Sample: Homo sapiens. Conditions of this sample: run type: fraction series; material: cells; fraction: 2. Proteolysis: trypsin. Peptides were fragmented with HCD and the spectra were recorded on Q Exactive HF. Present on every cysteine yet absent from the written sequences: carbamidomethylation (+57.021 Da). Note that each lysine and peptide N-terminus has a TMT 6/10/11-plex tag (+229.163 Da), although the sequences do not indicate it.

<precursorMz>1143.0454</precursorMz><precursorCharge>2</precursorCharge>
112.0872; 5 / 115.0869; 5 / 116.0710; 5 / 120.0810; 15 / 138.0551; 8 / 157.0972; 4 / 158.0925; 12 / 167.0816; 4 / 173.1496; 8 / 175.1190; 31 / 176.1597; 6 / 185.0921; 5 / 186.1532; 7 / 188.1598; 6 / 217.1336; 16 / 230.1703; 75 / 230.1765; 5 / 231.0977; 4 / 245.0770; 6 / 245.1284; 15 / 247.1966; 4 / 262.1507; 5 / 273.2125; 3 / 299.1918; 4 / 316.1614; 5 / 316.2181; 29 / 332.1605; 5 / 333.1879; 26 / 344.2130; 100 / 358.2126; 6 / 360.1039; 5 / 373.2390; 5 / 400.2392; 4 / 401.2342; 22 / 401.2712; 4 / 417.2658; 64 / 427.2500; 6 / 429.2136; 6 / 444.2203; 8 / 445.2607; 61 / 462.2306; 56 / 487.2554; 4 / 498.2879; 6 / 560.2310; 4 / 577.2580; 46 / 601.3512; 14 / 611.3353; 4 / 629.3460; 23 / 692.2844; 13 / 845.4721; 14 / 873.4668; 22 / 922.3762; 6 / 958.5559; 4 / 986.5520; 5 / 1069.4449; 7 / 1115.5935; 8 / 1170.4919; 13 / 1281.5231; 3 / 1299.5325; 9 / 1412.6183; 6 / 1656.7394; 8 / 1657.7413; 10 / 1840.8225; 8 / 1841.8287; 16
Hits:
1) NTPSPFIETFTEDDEASR (prob. 0.99)
Chemical formula: C96[13C]4H150N23[15N]O37
Calculated mass: 2284.0698 Da
Precursor error: +2.8 ppm
Matched intensity: 89%
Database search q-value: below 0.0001
Stretches of unproven order: P3-S4, P5-F6, T11-E12
Fragment assignments: 112.0872 [Imm-R-NH3]; 120.0810 [Imm-F]; 157.0972 [PS-CO internal]; 158.0925 [y1-NH3]; 167.0816 [PS-H2O internal]; 175.1190 [y1]; 185.0921 [PS internal]; 217.1336 [PF-CO internal]; 230.1703 [tag ion]; 231.0977 [ET internal]; 245.0770 [ED internal]; 245.1284 [PF internal]; 262.1507 [y2]; 316.1614 [y3-NH3]; 316.2181 [a1]; 332.1605 [SPF internal]; 333.1879 [y3]; 344.2130 [b1]; 358.2126 [PFI internal]; 360.1039 [EDD internal]; 417.2658 [a2]; 427.2500 [b2-H2O]; 429.2136 [PSPF internal]; 444.2203 [y4-H2O]; 445.2607 [b2]; 462.2306 [y4]; 487.2554 [PFIE internal]; 560.2310 [y5-NH3]; 577.2580 [y5]; 601.3512 [a4]; 611.3353 [b4-H2O]; 629.3460 [b4]; 692.2844 [y6]; 845.4721 [a6]; 873.4668 [b6]; 922.3762 [y8]; 958.5559 [a7]; 986.5520 [b7]; 1069.4449 [y9]; 1115.5935 [b8]; 1170.4919 [y10]; 1281.5231 [y11-H2O]; 1299.5325 [y11]; 1412.6183 [y12]; 1656.7394 [y14]; 1657.7413 [y14 isotope]; 1840.8225 [y16]; 1841.8287 [y16 isotope]